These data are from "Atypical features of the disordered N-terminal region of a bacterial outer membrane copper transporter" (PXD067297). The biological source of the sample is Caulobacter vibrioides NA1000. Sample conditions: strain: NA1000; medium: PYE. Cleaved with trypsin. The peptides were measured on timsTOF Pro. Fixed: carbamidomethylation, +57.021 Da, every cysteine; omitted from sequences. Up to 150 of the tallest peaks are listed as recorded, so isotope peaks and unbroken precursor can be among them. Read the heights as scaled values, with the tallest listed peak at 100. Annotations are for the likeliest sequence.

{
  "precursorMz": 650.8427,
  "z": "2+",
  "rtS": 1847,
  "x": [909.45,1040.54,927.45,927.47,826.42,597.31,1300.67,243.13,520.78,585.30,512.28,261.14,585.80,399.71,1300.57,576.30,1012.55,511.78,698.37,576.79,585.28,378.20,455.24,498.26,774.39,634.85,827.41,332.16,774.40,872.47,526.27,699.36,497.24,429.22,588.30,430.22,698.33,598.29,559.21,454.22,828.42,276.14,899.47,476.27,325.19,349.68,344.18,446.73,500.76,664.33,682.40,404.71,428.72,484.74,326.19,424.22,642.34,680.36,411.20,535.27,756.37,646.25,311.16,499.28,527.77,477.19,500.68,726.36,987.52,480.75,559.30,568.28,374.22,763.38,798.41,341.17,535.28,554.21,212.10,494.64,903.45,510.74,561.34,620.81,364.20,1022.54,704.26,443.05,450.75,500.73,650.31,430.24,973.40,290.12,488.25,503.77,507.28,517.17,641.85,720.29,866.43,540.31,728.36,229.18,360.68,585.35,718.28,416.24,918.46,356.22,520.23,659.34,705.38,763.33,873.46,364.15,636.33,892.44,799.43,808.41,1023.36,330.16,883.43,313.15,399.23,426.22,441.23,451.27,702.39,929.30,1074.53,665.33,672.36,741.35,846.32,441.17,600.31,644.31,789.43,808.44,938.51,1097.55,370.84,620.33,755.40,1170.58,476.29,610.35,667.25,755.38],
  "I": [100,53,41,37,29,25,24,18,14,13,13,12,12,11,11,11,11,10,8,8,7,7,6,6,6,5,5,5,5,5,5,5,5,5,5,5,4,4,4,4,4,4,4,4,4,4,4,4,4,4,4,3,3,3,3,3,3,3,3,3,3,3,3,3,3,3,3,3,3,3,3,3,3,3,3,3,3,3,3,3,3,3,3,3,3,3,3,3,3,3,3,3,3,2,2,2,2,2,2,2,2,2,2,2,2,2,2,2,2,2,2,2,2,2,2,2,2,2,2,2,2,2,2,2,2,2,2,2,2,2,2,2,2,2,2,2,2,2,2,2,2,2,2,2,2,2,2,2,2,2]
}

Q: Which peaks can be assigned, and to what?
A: 261.14 y2 | 374.22 y3 | 872.47 y9 | 429.22 b4 | 526.27 b5 | 597.31 b6 | 698.37 b7 | 349.68 b7^2+ | 755.38 b8 | 378.20 b8^2+ | 826.42 b9 | 927.47 b10 | 1040.54 b11 | 520.78 b11^2+ | 585.30 b12^2+ | 243.13 y2-H2O | 356.22 y3-H2O | 680.36 b7-H2O | 341.17 b7-NH3^2+ | 808.41 b9-H2O | 404.71 b9-H2O^2+ | 909.45 b10-H2O | 1022.54 b11-H2O | 511.78 b11-H2O^2+ | 576.30 b12-H2O^2+ | 576.79 b12-NH3^2+ | 798.41 a9 | 899.47 a10 | 1012.55 a11 | 641.85 precursor-H2O^2+ | 642.34 precursor-NH3^2+ | 212.10 int(NP) | 512.28 b11-H2O^2+ 13C | 585.80 b12^2+ 13C | 699.36 b7 13C

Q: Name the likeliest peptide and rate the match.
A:
  TGRNPATGATIEI (high)

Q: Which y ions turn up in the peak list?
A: y2, y3 and y9.